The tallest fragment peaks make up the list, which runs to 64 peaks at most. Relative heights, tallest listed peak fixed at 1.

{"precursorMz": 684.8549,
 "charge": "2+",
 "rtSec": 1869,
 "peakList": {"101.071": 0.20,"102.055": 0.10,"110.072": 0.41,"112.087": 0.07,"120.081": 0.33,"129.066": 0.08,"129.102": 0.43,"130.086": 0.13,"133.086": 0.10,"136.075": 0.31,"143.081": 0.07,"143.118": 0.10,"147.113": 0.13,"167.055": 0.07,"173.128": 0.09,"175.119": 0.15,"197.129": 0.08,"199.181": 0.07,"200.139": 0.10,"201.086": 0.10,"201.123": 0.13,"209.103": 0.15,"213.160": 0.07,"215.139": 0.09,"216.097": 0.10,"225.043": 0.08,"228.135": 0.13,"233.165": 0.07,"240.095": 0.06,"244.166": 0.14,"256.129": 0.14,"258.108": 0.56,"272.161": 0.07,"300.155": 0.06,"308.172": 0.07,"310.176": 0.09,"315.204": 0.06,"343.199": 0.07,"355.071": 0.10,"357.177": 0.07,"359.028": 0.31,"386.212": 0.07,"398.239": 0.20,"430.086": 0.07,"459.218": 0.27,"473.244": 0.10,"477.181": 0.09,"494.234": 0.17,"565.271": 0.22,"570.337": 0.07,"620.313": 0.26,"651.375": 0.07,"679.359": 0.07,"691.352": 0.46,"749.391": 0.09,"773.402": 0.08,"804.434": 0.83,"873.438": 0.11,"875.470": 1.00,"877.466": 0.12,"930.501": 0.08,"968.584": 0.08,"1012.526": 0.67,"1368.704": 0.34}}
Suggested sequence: [+57.0215]-AEVHALAFSPNR
P(correct): 55%
Alternatives: AE[+57.0215]VHALAFSPNR - 30%
Same sequence; the site is what is uncertain.
Protein: Small ribosomal subunit protein RACK1 (ASC1, P83774)
Position in protein: 235-246
Species: Candida albicans
Measured neutral mass: 1367.695 Da
Fragment assignments for the first candidate:
- y8, 875.47
- y7, 804.43
- y9, 1012.53
- b2, 258.11
- y6, 691.35
- imm(H), 110.07
- p, 1368.70
- imm(F), 120.08
- y5, 620.31
- b5, 565.27
- a1, 101.07
- b4, 494.23
- int HA, 209.10
- y1, 175.12
- imm(E), 102.06
- y4, 473.24
- b7, 749.39
- b1, 129.07
- b3, 357.18
- int VHA, 308.17
- y3, 386.21
- imm(R-NH3), 112.09
- b2-H2O, 240.10

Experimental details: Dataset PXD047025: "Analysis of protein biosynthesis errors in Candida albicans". Taxonomy: Candida albicans. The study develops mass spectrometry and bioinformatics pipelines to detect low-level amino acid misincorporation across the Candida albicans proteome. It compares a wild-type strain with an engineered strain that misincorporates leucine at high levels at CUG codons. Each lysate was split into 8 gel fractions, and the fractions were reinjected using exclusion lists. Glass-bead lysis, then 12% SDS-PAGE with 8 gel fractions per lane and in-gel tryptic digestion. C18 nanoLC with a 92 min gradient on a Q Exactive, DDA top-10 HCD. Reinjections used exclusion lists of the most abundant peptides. Sample conditions: strain: T0; genotype: wild type; material: cells; medium: YPD; time: exponential phase (OD 1.0-1.5). The proteins were cleaved with trypsin. Data were collected on Q Exactive.